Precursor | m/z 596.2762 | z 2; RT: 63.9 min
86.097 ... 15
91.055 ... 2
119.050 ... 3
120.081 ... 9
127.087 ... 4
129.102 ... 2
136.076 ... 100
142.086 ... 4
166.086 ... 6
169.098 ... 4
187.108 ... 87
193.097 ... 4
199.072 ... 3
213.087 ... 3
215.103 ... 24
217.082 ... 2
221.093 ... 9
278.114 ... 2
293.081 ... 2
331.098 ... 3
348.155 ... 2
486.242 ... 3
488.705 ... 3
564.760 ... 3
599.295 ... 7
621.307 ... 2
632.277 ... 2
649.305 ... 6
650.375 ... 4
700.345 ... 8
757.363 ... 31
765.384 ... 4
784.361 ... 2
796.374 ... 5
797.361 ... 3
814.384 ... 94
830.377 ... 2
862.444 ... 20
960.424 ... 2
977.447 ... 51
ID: DVYGGTNRYF (0.99)
Modifications: none; Chemical formula: C54H74N14O17; Calculated monoisotopic mass: 1190.5356 Da; Precursor mass error: +1.9 ppm; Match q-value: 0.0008; Source protein: Cystathionine gamma-lyase (CTH, P32929); Protein positions: 112-121; Taxon: Homo sapiens
Assigned peaks:
  120.081 imm. F
  136.076 imm. Y
  166.086 y1
  187.108 a2
  193.097 int(YG-CO)
  215.103 b2
  221.093 int(YG)
  278.114 int(YGG)
  599.295 y4
  700.345 y5
  757.363 y6
  796.374 y7-H2O
  797.361 y7-NH3
  814.384 y7
  960.424 y8-NH3
  977.447 y8

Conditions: Organism: Homo sapiens. Sample details: extract: MHC class I immunoprecipitated peptides. Enzyme: none (no digestion step). MS/MS acquired on orbitrap.